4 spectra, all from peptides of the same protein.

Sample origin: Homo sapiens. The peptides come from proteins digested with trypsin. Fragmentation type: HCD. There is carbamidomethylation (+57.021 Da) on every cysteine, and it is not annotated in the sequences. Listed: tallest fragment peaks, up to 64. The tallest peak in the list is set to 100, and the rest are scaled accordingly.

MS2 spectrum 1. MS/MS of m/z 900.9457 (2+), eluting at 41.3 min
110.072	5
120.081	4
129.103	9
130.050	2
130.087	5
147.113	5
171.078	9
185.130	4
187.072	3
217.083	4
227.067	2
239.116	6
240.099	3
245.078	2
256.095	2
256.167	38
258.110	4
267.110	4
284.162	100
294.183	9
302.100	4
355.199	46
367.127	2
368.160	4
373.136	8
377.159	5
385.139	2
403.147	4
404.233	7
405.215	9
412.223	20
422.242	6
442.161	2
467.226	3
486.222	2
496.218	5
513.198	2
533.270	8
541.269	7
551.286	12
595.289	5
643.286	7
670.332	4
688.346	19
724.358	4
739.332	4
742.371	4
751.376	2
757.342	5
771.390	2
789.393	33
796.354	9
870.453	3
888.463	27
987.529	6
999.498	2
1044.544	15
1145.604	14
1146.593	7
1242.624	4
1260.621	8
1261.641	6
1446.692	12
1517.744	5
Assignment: (ac)-GALAGEDTGVVTHEQFK
Estimated confidence: 0.99
Labelled peaks:
- y1+ +K, 147.113
- y2+ +F, 294.183
- y3+ +Q, 422.242
- y4+ +E, 551.286
- y5+ +H, 688.346
- y6+ +T, 789.393
- y7+ +V, 888.463
- y8+ +V, 987.529
- y9+ +G, 1044.544
- y10+ +T, 1145.604
- y11+ +D, 1260.621
- y13+ +GE, 1446.692
- y14+ +A, 1517.744
- b2+ +(ac)-GA, 171.078
- b3+ +L, 284.162
- b4+ +A, 355.199
- b5+ +G, 412.223
- b6+ +E, 541.269
- b8+ +DT, 757.342
- y1-H2O+, 129.103
- y1-NH3+, 130.087
- y3-H2O+, 404.233
- y3-NH3+, 405.215
- y4-H2O+, 533.270
- y5-H2O+, 670.332
- y6-H2O+, 771.390
- y7-H2O+, 870.453
- y11-H2O+, 1242.624
- b8-H2O+, 739.332
- b9-H2O+, 796.354
- a3+, 256.167
- AL internal, 185.130
- GE internal, 187.072
- DT internal, 217.083
- ED-H2O internal, 227.067
- TH internal, 239.116
- EQ-H2O internal, 240.099
- ED internal, 245.078
- EQ internal, 258.110
- HE internal, 267.110
- GED internal, 302.100
- THE internal, 368.160
- AGED internal, 373.136
- GEDT internal, 403.147
- VTHE internal, 467.226
- THEQ internal, 496.218
- imm H, 110.072
- imm F, 120.081

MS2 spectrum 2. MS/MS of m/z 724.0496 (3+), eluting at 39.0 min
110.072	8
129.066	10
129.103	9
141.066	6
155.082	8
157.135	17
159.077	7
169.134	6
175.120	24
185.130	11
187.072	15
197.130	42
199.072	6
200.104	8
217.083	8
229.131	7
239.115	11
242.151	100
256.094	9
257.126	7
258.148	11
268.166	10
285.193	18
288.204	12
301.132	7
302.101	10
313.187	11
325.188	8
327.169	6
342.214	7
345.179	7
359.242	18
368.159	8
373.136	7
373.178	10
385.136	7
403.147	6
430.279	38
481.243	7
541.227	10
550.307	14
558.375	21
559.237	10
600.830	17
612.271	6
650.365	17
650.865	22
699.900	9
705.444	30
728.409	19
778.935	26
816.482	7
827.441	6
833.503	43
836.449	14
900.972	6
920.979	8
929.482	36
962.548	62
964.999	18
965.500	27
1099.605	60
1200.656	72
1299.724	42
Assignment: GALAGEDTGVVTHEQFKAALR
Estimated confidence: 0.99
Labelled peaks:
- y1+ +R, 175.120
- y2+ +L, 288.204
- y3+ +A, 359.242
- y4+ +A, 430.279
- y5+ +K, 558.375
- y6+ +F, 705.444
- y7+ +Q, 833.503
- y8+ +E, 962.548
- y9+ +H, 1099.605
- y9++, 550.307
- y10+ +T, 1200.656
- y10++, 600.830
- y11+ +V, 1299.724
- y11++, 650.365
- y12++ +V, 699.900
- y13++ +G, 728.409
- y14++ +T, 778.935
- y15++ +D, 836.449
- y16++ +E, 900.972
- y17++ +G, 929.482
- y18++ +A, 964.999
- b2+ +GA, 129.066
- b3+ +L, 242.151
- b4+ +A, 313.187
- y3-NH3+, 342.214
- y7-NH3+, 816.482
- y15-H2O++, 827.441
- b6-H2O+, 481.243
- a4+, 285.193
- TG-H2O internal, 141.066
- AL-CO internal, 157.135
- TG internal, 159.077
- AL internal, 185.130
- GE internal, 187.072
- DT-H2O internal, 199.072
- DT internal, 217.083
- TH internal, 239.115
- TGV internal, 258.148
- GED internal, 302.101
- THE internal, 368.159
- AGED internal, 373.136
- GEDT internal, 403.147
- imm H, 110.072
- y11++ 13C, 650.865
- y18++ 13C, 965.500

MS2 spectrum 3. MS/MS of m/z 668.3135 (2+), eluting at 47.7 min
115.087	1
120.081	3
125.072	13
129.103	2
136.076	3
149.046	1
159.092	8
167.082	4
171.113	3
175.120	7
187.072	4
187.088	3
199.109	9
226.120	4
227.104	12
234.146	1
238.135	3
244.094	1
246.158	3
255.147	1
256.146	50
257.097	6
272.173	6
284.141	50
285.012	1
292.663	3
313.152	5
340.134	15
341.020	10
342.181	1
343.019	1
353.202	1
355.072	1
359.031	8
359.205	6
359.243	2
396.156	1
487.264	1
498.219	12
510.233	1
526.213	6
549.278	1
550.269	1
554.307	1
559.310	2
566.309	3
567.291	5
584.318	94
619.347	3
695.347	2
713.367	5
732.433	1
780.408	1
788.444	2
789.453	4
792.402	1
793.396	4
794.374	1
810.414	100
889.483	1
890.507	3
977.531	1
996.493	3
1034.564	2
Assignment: (pyro)-QMPWPEPQSPR
Estimated confidence: 0.99
Labelled peaks:
- y1+ +R, 175.120
- y2+ +P, 272.173
- y3+ +S, 359.205
- y4+ +Q, 487.264
- y5+ +P, 584.318
- y5++, 292.663
- y6+ +E, 713.367
- y7+ +P, 810.414
- y8+ +W, 996.493
- b3+ +(pyro)-QMP, 340.134
- b4+ +W, 526.213
- y2-NH3+, 255.147
- y3-NH3+, 342.181
- y5-H2O+, 566.309
- y5-NH3+, 567.291
- y6-H2O+, 695.347
- y7-H2O+, 792.402
- a4+, 498.219
- PE-CO internal, 199.109
- PQ internal, 226.120
- PE internal, 227.104
- PW-CO internal, 256.146
- PW internal, 284.141
- PQS internal, 313.152
- imm W, 159.092

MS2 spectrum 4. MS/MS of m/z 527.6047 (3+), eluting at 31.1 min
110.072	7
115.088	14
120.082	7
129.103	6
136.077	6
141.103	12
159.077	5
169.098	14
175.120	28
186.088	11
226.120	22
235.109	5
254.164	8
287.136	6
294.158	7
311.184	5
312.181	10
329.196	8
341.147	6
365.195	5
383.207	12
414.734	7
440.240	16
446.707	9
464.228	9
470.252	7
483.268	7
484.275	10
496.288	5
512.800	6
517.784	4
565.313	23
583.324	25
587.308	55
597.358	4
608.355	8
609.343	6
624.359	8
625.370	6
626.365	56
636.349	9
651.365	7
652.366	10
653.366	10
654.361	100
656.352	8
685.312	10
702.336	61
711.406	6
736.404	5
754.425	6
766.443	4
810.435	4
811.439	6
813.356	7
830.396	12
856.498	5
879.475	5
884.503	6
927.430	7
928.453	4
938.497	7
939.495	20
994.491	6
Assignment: RPEISAPQN(deam)FQHR
Estimated confidence: 0.99
Labelled peaks:
- y1+ +R, 175.120
- y2+ +H, 312.181
- y3+ +Q, 440.240
- y4+ +F, 587.308
- y4++, 294.158
- y5+ +N(deam), 702.336
- y6+ +Q, 830.396
- y7++ +P, 464.228
- b2+ +RP, 254.164
- b3+ +E, 383.207
- b4+ +I, 496.288
- b5+ +S, 583.324
- b6+ +A, 654.361
- b8+ +PQ, 879.475
- y5-NH3+, 685.312
- b3-H2O+, 365.195
- b5-H2O+, 565.313
- b6-H2O+, 636.349
- a6+, 626.365
- AP-CO internal, 141.103
- SA internal, 159.077
- AP internal, 169.098
- PQ internal, 226.120
- PQN(deam) internal, 341.147
- imm H, 110.072
- imm F, 120.082

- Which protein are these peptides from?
  Serine/threonine-protein kinase PAK 6 (PAK6, Q9NQU5).

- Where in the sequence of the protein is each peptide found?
  RPEISAPQNFQHR (9-21), QMPWPEPQSPR (157-167), GALAGEDTGVVTHEQFK (375-391), GALAGEDTGVVTHEQFKAALR (375-395).

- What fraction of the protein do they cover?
  7% of the protein: 45 of 681 residues.